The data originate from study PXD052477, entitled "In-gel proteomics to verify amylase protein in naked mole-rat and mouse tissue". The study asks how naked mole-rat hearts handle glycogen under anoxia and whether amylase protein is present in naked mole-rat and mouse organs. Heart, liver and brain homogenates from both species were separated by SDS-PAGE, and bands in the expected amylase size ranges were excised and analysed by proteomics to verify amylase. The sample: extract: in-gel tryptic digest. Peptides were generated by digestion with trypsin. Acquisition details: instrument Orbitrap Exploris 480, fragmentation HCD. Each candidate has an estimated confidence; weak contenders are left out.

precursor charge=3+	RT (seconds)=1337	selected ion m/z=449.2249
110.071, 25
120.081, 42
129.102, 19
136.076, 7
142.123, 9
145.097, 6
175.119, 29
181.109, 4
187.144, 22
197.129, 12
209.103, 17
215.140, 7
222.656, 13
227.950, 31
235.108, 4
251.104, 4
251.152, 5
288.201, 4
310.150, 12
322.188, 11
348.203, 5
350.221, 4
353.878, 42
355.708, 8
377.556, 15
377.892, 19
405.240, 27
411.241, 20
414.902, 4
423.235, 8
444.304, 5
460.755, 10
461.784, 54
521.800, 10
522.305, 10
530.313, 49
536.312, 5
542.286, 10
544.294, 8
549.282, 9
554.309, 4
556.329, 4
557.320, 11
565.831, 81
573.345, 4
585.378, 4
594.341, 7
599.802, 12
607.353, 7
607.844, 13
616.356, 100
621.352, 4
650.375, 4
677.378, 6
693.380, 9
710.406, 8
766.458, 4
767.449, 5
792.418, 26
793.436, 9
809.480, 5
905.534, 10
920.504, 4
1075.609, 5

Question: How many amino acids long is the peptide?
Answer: The peptide is 10 residues long.

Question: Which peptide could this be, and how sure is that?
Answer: FDYKDKTC(+57.02)LR
Conf.: very high, 99%
Other candidates: n/a

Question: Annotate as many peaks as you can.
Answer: 120.081 -> immonium F | 136.076 -> immonium Y | 175.119 -> y1 | 235.108 -> a2 | 288.201 -> y2 | 460.755 -> y7++ | 542.286 -> y8++ | 549.282 -> y4 | 599.802 -> y9++ | 677.378 -> y5 | 792.418 -> y6 | 920.504 -> y7
Apparently also in the isolation window: ITAHLVHELRR (3+), giving 215.140 -> b2 | 423.235 -> b4 | 444.304 -> y3 | 573.345 -> y4 | 710.406 -> y5 | 809.480 -> y6